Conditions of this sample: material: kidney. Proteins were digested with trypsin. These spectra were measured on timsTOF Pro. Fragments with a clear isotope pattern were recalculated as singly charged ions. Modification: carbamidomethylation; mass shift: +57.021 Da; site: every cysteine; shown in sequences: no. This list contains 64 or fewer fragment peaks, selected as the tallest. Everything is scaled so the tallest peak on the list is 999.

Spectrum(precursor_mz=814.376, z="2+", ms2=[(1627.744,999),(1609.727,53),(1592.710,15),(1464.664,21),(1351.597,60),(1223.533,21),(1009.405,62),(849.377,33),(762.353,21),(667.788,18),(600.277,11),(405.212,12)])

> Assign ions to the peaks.
762.353 = y6; 849.377 = y7 +S; 1009.405 = y8 +C; 1223.533 = y9 +K(hib); 1351.597 = y10 +Q; 1464.664 = y11 +L; 405.212 = b3 +YLQ; 667.788 = y10-17^2; 1627.744 = p

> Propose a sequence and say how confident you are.
YLQK(hib)CSYDEHAK - good

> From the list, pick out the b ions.
b3.